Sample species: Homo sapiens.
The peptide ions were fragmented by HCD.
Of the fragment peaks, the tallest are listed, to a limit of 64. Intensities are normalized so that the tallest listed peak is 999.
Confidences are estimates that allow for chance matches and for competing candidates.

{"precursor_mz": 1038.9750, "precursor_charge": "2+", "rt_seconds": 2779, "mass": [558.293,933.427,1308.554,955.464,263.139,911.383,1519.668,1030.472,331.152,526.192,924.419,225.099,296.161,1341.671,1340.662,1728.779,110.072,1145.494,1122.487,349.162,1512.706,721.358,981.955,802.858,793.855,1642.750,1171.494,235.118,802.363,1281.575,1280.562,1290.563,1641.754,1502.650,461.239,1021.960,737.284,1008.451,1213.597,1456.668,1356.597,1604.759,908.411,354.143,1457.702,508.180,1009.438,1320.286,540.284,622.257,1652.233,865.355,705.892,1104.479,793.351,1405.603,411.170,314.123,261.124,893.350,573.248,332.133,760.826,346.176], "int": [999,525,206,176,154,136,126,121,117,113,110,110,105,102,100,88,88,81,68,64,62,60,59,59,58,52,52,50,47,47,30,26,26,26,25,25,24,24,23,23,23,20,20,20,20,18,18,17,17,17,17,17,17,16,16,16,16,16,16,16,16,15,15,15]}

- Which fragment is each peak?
  263.139 [y2+]; 461.239 [y4+]; 558.293 [y5+]; 721.358 [y6+]; 955.464 [y8+]; 1340.662 [y13+]; 1512.706 [y15+]; 1641.754 [y16+]; 1728.779 [y17+]; 933.427 [y18++]; 981.955 [y19++]; 349.162 [b3+]; 622.257 [b6+]; 737.284 [b7+]; 865.355 [b9+]; 1122.487 [b12+]; 1356.597 [b14+]; 1519.668 [b15+]; 346.176 [y3-H2O+]; 540.284 [y5-H2O+]; 924.419 [y18-H2O++]; 331.152 [b3-H2O+]; 332.133 [b3-NH3+]; 1104.479 [b12-H2O+]; 1502.650 [b15-NH3+]; 1030.472 [p-NH3++]; 225.099 [int HS]; 235.118 [int PH]; 261.124 [int YP]; 296.161 [int PPT]; 354.143 [int HSE]; 110.072 [H immonium]; 1341.671 [y13+ isotope]

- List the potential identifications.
  NPHSEGN[+0.9840]GASGLPHYPPTPF
Match confidence: very high

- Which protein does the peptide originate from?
  Homeobox protein MOX-1 (MEOX1, P50221), residues 24 to 43.

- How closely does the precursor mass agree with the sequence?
  theoretical_mz=1038.9741; error=+0.8 ppm.

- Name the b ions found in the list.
  b3, b6, b7, b9, b12, b14 and b15.

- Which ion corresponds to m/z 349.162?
  At m/z 349.162: b3+, corresponding to the first 3 residues (NPH), charge 1+.